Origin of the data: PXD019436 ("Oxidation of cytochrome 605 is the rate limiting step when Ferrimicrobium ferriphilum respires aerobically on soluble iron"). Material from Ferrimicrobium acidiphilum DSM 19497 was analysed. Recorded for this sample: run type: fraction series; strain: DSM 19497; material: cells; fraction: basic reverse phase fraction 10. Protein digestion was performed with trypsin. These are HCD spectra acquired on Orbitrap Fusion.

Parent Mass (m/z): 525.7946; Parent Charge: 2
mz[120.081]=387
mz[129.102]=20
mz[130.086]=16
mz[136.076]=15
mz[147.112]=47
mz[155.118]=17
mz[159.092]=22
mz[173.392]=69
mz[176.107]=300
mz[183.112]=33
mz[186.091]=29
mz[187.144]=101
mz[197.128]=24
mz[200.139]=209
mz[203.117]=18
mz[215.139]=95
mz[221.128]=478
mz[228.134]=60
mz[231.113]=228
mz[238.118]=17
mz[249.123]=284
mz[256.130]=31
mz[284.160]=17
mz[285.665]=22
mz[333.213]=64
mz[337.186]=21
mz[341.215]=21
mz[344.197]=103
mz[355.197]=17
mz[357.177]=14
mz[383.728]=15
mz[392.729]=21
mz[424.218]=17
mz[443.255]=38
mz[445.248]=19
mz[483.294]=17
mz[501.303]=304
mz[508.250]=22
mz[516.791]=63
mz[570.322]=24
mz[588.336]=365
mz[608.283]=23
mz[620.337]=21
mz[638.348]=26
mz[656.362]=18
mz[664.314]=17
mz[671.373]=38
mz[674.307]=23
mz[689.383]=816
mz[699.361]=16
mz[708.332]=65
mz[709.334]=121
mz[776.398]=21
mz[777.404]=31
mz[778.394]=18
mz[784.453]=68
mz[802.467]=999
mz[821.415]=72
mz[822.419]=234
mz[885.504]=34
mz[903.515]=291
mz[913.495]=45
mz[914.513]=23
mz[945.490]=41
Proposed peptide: FTLTSPASVK (99%)
Mods: none | Elemental formula: C48H79N11O15 | Organism: Ferrimicrobium acidiphilum | Observed mass: 1049.575 Da | Order taken from the database: P6-A7, S8-V9
Fragment assignments:
  147.112 y1
  333.213 y3
  501.303 y5
  588.336 y6
  689.383 y7
  802.467 y8
  903.515 y9
  249.123 b2
  129.102 y1-H2O
  130.086 y1-NH3
  483.294 y5-H2O
  570.322 y6-H2O
  285.665 y6-H2O++
  671.373 y7-H2O
  784.453 y8-H2O
  392.729 y8-H2O++
  885.504 y9-H2O
  443.255 y9-H2O++
  231.113 b2-H2O
  344.197 b3-H2O
  445.248 b4-H2O
  221.128 a2
  516.791 precursor-H2O++
  187.144 int TL-CO
  197.128 int TL-H2O
  215.139 int TL
  238.118 int SPA-H2O
  256.130 int SPA
  355.197 int PASV
  357.177 int TSPA
  120.081 imm. F